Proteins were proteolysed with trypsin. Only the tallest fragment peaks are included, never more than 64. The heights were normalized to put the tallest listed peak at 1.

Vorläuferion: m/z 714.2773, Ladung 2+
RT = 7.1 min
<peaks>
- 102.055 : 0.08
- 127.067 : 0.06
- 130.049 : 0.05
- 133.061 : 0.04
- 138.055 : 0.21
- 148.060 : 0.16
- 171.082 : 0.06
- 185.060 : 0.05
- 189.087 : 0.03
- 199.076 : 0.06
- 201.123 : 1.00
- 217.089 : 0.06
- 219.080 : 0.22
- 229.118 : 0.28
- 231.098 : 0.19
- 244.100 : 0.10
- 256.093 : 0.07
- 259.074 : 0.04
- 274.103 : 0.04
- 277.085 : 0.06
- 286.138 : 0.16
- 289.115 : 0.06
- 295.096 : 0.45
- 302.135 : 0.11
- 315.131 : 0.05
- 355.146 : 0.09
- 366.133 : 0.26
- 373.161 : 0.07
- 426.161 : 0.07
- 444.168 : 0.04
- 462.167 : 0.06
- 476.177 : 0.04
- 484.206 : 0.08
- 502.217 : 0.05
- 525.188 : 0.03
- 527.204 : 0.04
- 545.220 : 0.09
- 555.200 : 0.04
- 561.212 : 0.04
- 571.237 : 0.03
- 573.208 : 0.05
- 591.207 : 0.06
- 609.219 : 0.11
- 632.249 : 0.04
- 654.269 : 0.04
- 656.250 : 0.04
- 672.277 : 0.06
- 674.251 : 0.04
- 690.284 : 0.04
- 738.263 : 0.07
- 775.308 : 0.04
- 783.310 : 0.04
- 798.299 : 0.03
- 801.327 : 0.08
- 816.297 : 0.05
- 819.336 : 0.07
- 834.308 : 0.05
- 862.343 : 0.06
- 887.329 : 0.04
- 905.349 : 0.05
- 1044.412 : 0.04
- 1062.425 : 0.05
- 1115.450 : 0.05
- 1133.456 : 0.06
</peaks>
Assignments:
m/z 102.055: immonium E
m/z 130.049: y1-18
m/z 148.060: y1
m/z 189.087: int ST
m/z 201.123: a2
m/z 219.080: int AM[+15.9949]
m/z 229.118: b2
m/z 231.098: y2-64
m/z 256.093: int GSE-18
m/z 274.103: int GSE
m/z 277.085: y2-18
m/z 286.138: b3
m/z 295.096: y2
m/z 302.135: y3-64
m/z 315.131: int DQA
m/z 366.133: y3
m/z 462.167: int DQAM[+15.9949]
m/z 476.177: y4-18
m/z 484.206: b5-18
m/z 502.217: b5
m/z 545.220: y5-64
m/z 571.237: b6-18
m/z 591.207: y5-18
m/z 609.219: y5
m/z 672.277: b7-18
m/z 738.263: y6
m/z 775.308: y7-64
m/z 801.327: b8-18
m/z 819.336: b8
m/z 862.343: y8-64
m/z 1044.412: b10-18
m/z 1062.425: b10
m/z 1115.450: b11-18
m/z 1133.456: b11
Suggested sequence: DIGSESTEDQAM[+15.9949]E
ID confidence: near certain
Could also be: none found
Mods: oxidation on M12; Mass error: -0.4 ppm; Backbone bonds with an ion: 8 of 12; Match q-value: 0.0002; Neutral mass: 1426.540 Da; Termini: one end was not made by the enzyme; Stretches of unproven order: D1-I2, S4-E5, S6-T7, D9-Q10